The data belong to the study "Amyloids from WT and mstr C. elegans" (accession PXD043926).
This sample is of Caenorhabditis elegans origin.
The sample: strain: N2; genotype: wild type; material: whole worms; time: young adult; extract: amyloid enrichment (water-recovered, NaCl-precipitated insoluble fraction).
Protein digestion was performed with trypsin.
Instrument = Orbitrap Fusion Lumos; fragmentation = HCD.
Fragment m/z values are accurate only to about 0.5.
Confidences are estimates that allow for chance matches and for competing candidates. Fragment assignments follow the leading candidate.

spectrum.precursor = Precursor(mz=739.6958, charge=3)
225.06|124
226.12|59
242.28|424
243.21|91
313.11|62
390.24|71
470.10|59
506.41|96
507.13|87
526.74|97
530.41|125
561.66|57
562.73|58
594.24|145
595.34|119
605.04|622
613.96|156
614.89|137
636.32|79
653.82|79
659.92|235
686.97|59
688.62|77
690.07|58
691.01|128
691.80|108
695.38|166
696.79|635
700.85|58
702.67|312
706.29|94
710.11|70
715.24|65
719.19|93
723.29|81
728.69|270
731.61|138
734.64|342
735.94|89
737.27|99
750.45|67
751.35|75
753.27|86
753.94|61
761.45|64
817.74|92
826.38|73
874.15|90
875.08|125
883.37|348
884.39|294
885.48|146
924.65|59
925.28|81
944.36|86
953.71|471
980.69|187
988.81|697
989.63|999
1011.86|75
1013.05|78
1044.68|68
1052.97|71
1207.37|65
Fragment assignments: 390.24 y4, 594.24 y6 +GF, 695.38 y7 +T, 826.38 y8 +M, 883.37 y9 +G, 506.41 y10²⁺ +K, 613.96 y12²⁺ +SQ, 874.15 y16²⁺, 924.65 y17²⁺ +T, 988.81 y19²⁺ +AG, 242.28 b2 +LQ, 313.11 b3 +A, 696.79 b13²⁺, 605.04 y12-H2O²⁺, 225.06 b2-NH3, 1013.05 b20-H2O²⁺
Proposed sequence: LQAGTNKYDSQKGMTGFGTGR
Reliability: firm, 99%
Not ruled out: -
Calculated mass: 2216.0644 Da | Error: +0.5 ppm | Protein: Protein unc-87 (unc-87, P37806) | Location: 340-360 | Species: Caenorhabditis elegans | Precursor neutral mass: 2216.066 Da | Order not shown by the fragments: L1-Q2, N6-D9, S10-Q11, G16-F17, G18-R21